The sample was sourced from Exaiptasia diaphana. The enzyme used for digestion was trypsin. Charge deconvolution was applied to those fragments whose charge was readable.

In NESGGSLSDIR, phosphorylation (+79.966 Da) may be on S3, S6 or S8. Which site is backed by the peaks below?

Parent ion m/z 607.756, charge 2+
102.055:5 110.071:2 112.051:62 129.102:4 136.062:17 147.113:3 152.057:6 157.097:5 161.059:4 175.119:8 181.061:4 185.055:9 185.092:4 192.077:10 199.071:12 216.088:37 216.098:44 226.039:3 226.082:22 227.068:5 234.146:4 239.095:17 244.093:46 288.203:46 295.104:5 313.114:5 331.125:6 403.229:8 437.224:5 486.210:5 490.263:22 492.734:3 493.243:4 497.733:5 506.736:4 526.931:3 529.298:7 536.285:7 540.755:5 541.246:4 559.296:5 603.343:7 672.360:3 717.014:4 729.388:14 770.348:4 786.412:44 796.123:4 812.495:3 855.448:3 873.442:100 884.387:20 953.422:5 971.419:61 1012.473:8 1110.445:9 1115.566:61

The assignment to S6 agrees with y_4 at 490.263 and y_5 at 603.343, while the assignment to S8 does not. It is S6, and not S3, that fits b_3 at 331.125, y_6 at 770.348 and y_8 at 884.387. The modification is located at S6, i.e. NESGGS[Phospho]LSDIR.

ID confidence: confident, 99%
Fragment ions:
ion	m/z
y_1	175.119
y_2	288.203
y_3	403.229
y_4	490.263
y_5	603.343
y_6	770.348
y_8	884.387
y_9	971.419
y_9++	486.210
b_2	244.093
b_3	331.125
y_6-H3PO4	672.360
y_7-H3PO4	729.388
y_8-H3PO4	786.412
y_9-H3PO4	873.442
y_9-H3PO4++	437.224
b_2-H2O	226.082
b_2-NH3	227.068
b_3-H2O	313.114
a_2	216.098
Imm-E	102.055